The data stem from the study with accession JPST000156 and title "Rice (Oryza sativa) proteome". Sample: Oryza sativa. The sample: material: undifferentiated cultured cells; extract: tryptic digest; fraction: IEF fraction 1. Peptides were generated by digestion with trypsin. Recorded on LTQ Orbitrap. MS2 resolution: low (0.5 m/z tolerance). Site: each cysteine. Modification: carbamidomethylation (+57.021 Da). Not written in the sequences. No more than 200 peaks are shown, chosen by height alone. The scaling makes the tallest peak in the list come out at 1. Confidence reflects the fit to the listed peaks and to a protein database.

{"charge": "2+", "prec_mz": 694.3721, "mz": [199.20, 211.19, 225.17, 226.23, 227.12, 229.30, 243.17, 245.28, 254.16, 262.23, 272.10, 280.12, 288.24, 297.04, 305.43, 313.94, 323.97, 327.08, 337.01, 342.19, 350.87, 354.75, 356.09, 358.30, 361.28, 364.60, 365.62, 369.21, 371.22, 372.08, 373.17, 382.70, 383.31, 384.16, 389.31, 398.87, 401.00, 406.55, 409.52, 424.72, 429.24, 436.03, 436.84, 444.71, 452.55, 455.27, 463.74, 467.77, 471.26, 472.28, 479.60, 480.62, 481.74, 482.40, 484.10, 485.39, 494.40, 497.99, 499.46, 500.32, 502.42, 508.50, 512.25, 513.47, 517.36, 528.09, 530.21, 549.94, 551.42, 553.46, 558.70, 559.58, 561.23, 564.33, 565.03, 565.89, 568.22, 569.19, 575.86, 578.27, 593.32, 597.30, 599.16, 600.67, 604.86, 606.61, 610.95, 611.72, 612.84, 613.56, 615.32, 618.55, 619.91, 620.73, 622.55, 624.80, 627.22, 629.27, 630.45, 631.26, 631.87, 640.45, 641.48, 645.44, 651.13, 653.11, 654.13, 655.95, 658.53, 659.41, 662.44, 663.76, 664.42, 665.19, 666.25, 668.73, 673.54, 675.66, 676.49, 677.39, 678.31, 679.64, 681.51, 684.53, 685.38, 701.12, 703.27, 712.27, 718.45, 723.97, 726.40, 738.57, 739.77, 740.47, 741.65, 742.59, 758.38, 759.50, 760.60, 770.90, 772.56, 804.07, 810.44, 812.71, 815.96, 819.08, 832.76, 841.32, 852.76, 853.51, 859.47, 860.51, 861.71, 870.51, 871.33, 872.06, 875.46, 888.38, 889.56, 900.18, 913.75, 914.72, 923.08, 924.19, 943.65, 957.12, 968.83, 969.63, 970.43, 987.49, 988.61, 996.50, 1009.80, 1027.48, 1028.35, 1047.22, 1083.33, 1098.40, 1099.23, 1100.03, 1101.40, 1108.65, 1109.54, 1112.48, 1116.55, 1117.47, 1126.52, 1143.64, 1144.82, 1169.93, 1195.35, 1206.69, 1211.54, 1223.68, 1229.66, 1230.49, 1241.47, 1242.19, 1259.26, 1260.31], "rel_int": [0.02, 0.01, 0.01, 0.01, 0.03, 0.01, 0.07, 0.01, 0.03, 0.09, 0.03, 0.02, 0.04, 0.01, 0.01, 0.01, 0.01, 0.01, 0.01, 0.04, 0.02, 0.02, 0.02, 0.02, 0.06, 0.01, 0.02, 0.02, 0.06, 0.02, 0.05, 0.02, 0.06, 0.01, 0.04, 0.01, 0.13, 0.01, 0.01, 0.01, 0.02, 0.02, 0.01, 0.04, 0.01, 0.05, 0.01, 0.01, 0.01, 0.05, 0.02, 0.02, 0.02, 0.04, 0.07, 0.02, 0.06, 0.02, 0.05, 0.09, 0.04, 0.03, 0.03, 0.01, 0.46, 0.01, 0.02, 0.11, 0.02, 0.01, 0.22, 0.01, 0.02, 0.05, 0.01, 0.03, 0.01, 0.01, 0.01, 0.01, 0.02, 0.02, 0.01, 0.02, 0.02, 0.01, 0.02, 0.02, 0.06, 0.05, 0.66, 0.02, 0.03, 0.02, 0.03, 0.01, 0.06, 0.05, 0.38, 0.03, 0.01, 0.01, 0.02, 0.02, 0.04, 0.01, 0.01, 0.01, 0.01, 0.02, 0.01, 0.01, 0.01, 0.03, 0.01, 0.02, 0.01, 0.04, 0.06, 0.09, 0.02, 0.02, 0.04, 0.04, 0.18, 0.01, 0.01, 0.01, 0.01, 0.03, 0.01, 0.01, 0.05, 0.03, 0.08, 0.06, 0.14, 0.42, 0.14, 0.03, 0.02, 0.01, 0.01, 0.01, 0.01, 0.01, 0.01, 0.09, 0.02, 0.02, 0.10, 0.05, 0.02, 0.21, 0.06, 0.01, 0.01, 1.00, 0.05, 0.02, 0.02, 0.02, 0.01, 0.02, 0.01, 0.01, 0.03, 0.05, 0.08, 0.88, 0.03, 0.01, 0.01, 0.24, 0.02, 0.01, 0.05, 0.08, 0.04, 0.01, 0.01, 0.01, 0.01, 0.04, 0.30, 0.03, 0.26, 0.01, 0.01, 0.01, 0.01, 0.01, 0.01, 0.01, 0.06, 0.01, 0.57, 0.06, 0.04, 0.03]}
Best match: SALEVEEIRVDK [very strong]
PTMs: none
Chemical formula: C59H102N16O22
Precursor error: -4.2 ppm
Matched intensity: 64%
Cleavages seen: 10 of 11
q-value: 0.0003
Precursor neutral mass: 1386.730 Da
Order not shown by the fragments: S1-A2
Peak labels: y2 262.23, y3 361.28, y4 517.36, y5 630.45, y6 759.50, y7 888.38, y8 987.49, y9 1116.55, y9 2+ 558.70, y10 1229.66, y10 2+ 615.32, b3 272.10, b4 401.00, b5 500.32, b6 629.27, b7 758.38, b9 1027.48, b10 1126.52, b11 1241.47, y7-H2O 870.51, y8-NH3 970.43, y9-H2O 2+ 549.94, b3-H2O 254.16, b4-H2O 383.31, a4 373.17, a5 472.28, precursor-H2O 2+ 685.38, b4-H2O M+1 384.16, y5 M+1 631.26, y6 M+1 760.60, y7 M+1 889.56, y8 M+1 988.61, b9 M+1 1028.35, y9 M+1 1117.47, y10 M+1 1230.49